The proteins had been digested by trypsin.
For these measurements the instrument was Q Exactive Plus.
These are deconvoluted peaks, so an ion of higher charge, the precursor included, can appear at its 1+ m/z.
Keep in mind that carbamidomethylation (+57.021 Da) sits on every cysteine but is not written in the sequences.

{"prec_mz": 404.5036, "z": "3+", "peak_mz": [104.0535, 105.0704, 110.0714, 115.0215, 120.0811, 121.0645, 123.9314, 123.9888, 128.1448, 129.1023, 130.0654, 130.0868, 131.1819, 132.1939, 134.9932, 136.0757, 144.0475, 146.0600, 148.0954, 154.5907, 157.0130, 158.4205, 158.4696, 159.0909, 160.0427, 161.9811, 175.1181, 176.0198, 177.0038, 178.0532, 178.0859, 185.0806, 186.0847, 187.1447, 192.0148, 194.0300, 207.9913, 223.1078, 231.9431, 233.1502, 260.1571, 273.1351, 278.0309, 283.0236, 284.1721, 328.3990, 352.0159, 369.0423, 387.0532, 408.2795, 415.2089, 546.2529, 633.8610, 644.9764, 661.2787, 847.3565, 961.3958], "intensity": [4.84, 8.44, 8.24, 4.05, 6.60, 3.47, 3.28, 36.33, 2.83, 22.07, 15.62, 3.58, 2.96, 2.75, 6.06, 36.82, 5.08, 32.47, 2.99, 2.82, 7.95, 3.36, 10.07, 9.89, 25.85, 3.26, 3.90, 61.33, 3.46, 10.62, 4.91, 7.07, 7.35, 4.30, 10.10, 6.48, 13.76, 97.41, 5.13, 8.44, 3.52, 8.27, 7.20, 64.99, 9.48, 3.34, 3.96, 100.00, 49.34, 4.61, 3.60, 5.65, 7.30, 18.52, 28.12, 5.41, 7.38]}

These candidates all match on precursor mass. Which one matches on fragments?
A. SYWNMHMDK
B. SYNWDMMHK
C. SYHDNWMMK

Chosen: B (SYNWDMMHK). A count of matched b and y ions gives 2 for A, 6 for B and 1 for C.

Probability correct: 0.99
Peaks accounted for: 284.17 [y2], 415.21 [y3], 546.25 [y4], 661.28 [y5], 847.36 [y6], 961.40 [y7], 129.10 [y1-18], 130.09 [y1-17], 223.11 [a2], 104.05 [imm(M)], 110.07 [imm(H)], 136.08 [imm(Y)], 159.09 [imm(W)]